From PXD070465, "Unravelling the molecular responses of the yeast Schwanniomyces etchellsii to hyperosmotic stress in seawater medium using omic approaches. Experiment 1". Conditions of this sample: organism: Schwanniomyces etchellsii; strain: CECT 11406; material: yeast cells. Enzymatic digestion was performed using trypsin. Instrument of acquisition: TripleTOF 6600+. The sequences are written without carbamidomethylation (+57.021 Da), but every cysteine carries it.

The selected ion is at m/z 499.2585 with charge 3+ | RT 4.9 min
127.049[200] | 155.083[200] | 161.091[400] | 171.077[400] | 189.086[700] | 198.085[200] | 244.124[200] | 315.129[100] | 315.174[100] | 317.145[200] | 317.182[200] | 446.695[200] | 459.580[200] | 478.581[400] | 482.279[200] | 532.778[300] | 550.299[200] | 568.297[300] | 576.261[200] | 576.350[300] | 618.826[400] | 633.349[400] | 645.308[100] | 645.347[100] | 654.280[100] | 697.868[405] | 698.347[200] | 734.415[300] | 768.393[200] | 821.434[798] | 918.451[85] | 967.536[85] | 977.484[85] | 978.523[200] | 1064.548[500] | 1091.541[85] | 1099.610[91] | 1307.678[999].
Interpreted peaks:
* 161.09 = a2
* 171.08 = b2-H2O
* 189.09 = b2
* 317.15 = TASG internal
* 317.18 = y6++
* 532.78 = y11++
* 568.30 = y12++
* 576.26 = b7
* 618.83 = y13++
* 633.35 = y6
* 645.35 = y14-H2O++
* 697.87 = y15++
* 734.42 = y7
* 821.43 = y8
* 1064.55 = y11
* 1307.68 = y14
Peptide: TSATASGVSTGDSKVK - near certain
Modified residues: none
Molecular formula: C60H106N18O26
Calculated monoisotopic mass: 1494.7526 Da
Mass error: +0.7 ppm
Matched intensity: 64%
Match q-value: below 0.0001
Residues the ladder does not order: S6-G7, G11-K16